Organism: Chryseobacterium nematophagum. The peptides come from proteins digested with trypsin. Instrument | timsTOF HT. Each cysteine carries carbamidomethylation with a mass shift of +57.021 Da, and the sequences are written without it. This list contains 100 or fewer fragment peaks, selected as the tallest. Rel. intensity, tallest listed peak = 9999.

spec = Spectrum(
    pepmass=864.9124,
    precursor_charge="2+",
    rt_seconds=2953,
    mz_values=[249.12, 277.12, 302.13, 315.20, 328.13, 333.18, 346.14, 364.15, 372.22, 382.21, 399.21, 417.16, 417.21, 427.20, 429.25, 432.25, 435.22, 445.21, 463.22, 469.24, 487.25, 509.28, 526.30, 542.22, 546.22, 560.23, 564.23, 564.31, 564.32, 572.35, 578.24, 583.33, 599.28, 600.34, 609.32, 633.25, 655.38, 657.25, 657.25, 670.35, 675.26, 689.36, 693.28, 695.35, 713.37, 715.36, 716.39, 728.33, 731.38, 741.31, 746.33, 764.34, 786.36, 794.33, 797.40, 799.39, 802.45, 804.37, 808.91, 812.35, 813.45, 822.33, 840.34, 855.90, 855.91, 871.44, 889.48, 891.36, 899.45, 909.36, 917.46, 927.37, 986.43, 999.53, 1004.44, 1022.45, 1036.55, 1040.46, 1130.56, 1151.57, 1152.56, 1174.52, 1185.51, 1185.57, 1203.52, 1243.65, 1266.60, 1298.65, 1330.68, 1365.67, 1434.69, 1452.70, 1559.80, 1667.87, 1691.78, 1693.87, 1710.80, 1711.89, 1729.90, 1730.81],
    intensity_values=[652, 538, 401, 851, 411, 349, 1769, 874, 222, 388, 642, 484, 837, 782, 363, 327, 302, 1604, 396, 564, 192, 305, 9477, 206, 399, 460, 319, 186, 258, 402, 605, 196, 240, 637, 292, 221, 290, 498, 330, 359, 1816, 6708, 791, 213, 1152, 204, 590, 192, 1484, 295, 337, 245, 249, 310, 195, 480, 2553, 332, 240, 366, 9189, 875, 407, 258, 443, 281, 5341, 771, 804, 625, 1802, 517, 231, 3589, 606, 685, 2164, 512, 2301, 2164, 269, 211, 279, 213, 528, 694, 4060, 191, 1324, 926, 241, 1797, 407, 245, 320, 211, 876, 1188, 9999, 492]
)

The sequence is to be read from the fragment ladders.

Precursor: m/z 864.9124; charge: 2+; neutral mass: 1727.810 Da.

y series from the C-terminal end, starting value H2O + H+ (19.018):
y ion 315.20: +296.18 = residues left unassigned
y ion 429.25: +114.05 = N
y ion 526.30: +97.05 = P
y ion 689.36: +163.06 = Y
y ion 802.45: +113.09 = L/I
y ion 889.48: +87.03 = S
y ion 1036.55: +147.07 = F
y ion 1151.57: +115.02 = D
y ion 1266.60: +115.03 = D
y ion 1365.67: +99.07 = V
y ion 1452.70: +87.03 = S
From the last y ion up to MH+: 276.12 = a gap consistent with E + F

b series read N-terminus first; origin at a proton (1.007):
b2 277.12: +276.11 = a gap consistent with E + F
b3 364.15: +87.03 = S
b4 463.22: +99.07 = V
b5 578.24: +115.02 = D
b6 693.28: +115.04 = D
b7 840.34: +147.06 = F
b8 927.37: +87.03 = S
b9 1040.46: +113.09 = L/I
b10 1203.52: +163.06 = Y

Putting the steps together: [276.11]SVDDFSLYPN[296.18]. This is not a full sequence. Read L as L or I.

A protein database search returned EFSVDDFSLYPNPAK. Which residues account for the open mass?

Gap 276.11 -> EF (276.111)
Gap 296.18 -> PAK (296.185)
Calculated mass 1727.804 Da; observed 1727.810 Da.

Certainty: near certain, 99%
Fragment annotation: 249.12: a2, 277.12: b2, 302.13: SVD internal, 315.20: y3, 346.14: b3-H2O, 364.15: b3, 417.16: SVDD internal, 429.25: y4, 435.22: a4, 445.21: b4-H2O, 463.22: b4, 509.28: y5-NH3, 526.30: y5, 560.23: b5-H2O, 578.24: b5, 675.26: b6-H2O, 689.36: y6, 693.28: b6, 802.45: y7, 812.35: a7, 822.33: b7-H2O, 840.34: b7, 855.91: p-H2O^2+, 889.48: y8, 909.36: b8-H2O, 927.37: b8, 1022.45: b9-H2O, 1036.55: y9, 1040.46: b9, 1151.57: y10, 1185.51: b10-H2O, 1203.52: b10, 1266.60: y11, 1365.67: y12, 1434.69: y13-H2O, 1452.70: y13
Likely also present: LGTGASLMWPGNIVQGK/2 at m/z 864.96, with 487.25: b6, 600.34: b7, 731.38: b8, 917.46: b9, 1185.57: b12, 1298.65: b13